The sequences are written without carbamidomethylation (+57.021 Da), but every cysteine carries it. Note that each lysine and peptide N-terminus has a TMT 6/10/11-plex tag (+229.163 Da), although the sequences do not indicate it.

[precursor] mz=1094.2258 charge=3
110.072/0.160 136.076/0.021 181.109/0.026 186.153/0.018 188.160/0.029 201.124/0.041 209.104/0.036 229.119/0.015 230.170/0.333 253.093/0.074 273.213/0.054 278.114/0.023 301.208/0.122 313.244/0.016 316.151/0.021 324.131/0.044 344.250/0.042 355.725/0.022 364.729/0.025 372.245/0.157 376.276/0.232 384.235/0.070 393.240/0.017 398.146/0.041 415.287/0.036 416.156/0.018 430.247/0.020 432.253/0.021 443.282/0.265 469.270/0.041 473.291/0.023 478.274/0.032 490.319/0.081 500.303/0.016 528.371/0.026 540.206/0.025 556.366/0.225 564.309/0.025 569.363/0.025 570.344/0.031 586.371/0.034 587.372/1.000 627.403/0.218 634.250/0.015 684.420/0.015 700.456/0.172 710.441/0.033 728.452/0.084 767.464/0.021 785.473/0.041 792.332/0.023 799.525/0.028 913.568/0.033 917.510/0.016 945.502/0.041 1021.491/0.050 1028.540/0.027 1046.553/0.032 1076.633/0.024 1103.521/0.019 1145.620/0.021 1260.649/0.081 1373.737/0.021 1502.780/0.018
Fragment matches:
m/z 376.276: y1 +K
m/z 490.319: y2 +N
m/z 587.372: y3 +P
m/z 700.456: y4 +I
m/z 799.525: y5 +V
m/z 913.568: y6 +N
m/z 1076.633: y7 +Y
m/z 301.208: b1 +A
m/z 372.245: b2 +A
m/z 443.282: b3 +A
m/z 556.366: b4 +L
m/z 627.403: b5 +A
m/z 728.452: b6 +T
m/z 785.473: b7 +G
m/z 945.502: b8 +C
m/z 1046.553: b9 +T
m/z 1145.620: b10 +V
m/z 1260.649: b11 +D
m/z 1373.737: b12 +I
m/z 1502.780: b13 +E
m/z 1021.491: b18++
m/z 473.291: y2-NH3
m/z 569.363: y3-H2O
m/z 570.344: y3-NH3
m/z 710.441: b6-H2O
m/z 767.464: b7-H2O
m/z 1028.540: b9-H2O
m/z 273.213: a1
m/z 344.250: a2
m/z 415.287: a3
m/z 528.371: a4
m/z 917.510: a8
m/z 181.109: internal AH-CO
m/z 201.124: internal TV
m/z 209.104: internal AH
m/z 229.119: internal DI
m/z 253.093: internal HD
m/z 278.114: internal YN
m/z 316.151: internal TVD
m/z 324.131: internal AHD
m/z 416.156: internal HDY
m/z 110.072: imm H
m/z 136.076: imm Y
m/z 230.170: cleaved tag
Top candidate: AAALATGCTVDIESEAHDYYNVIPNK
Match probability: 0.99
Competing matches: none
PTMs: only the fixed ones | Elemental formula: C138[13C]8H228N34[15N]2O47S | Cleavages seen: 21 of 25 | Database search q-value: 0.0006 | Species: Mus musculus | Order taken from the database: S14-D18

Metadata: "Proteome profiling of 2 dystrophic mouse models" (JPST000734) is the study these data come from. Species of origin: Mus musculus. Conditions of this sample: strain: C57BL/6 background; material: tibialis anterior muscle; health: mixed: healthy and Duchenne muscular dystrophy models; time: 16 weeks of age; multiplexed genotypes: wild type, mdx, mdx52 (3 mice each); fraction: IEF fraction 39. Proteins were cut into peptides with trypsin. The peptide ions were fragmented by HCD; the mass spectrometer was Q Exactive.